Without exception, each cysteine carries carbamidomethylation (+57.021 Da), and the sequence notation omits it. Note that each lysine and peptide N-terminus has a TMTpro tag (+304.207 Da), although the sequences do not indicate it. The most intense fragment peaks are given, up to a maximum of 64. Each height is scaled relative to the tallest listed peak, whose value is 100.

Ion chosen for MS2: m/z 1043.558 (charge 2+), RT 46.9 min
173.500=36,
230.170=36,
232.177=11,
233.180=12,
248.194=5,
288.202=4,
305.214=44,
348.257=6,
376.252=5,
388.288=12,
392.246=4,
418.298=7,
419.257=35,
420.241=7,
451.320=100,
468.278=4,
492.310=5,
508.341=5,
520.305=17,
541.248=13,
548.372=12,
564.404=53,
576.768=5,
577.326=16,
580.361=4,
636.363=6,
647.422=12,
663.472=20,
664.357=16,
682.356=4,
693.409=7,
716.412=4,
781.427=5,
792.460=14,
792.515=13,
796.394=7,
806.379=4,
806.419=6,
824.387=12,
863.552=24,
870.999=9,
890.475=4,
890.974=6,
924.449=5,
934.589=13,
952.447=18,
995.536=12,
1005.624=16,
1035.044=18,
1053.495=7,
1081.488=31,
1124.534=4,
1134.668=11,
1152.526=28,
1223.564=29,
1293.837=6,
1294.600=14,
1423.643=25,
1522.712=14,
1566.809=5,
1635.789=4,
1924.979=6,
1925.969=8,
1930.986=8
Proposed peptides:
  NTGSCQEAAAEVLK	99%
Modified residues: only the fixed ones
Molecular formula: C75[13C]14H150N20[15N]4O30S
Calculated monoisotopic mass: 2085.1021 Da
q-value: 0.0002
Source protein: Serine palmitoyltransferase 2 (Sptlc2, Q3B7D2)
Position in protein: 182-195
Measured neutral mass: 2085.101 Da
Residues the ladder does not order: none
Ions assigned:
173.500=36 [unknown],
230.170=36 [unknown],
232.177=11 [unknown],
233.180=12 [unknown],
248.194=5 [unknown],
288.202=4 [unknown],
305.214=44 [whole tag],
348.257=6 [unknown],
376.252=5 [unknown],
388.288=12 [unknown],
392.246=4 [unknown],
418.298=7 [unknown],
419.257=35 [b1],
420.241=7 [unknown],
451.320=100 [y1],
468.278=4 [unknown],
492.310=5 [a2],
508.341=5 [unknown],
520.305=17 [b2],
541.248=13 [unknown],
548.372=12 [unknown],
564.404=53 [y2],
576.768=5 [unknown],
577.326=16 [b3],
580.361=4 [unknown],
636.363=6 [a4],
647.422=12 [unknown],
663.472=20 [y3],
664.357=16 [b4],
682.356=4 [unknown],
693.409=7 [unknown],
716.412=4 [unknown],
781.427=5 [unknown],
792.460=14 [unknown],
792.515=13 [y4],
796.394=7 [a5],
806.379=4 [b5-H2O],
806.419=6 [unknown],
824.387=12 [b5],
863.552=24 [y5],
870.999=9 [unknown],
890.475=4 [unknown],
890.974=6 [unknown],
924.449=5 [a6],
934.589=13 [y6],
952.447=18 [b6],
995.536=12 [unknown],
1005.624=16 [y7],
1035.044=18 [precursor-NH3++],
1053.495=7 [a7],
1081.488=31 [b7],
1124.534=4 [a8],
1134.668=11 [y8],
1152.526=28 [b8],
1223.564=29 [b9],
1293.837=6 [unknown],
1294.600=14 [b10],
1423.643=25 [b11],
1522.712=14 [b12],
1566.809=5 [y12],
1635.789=4 [b13],
1924.979=6 [unknown],
1925.969=8 [unknown],
1930.986=8 [unknown]

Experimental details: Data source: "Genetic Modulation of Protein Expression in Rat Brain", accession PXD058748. Sample origin: Rattus norvegicus. Experimental condition: material: whole brain. The protease used was trypsin. MS instrument: Orbitrap Fusion | fragmentation: HCD.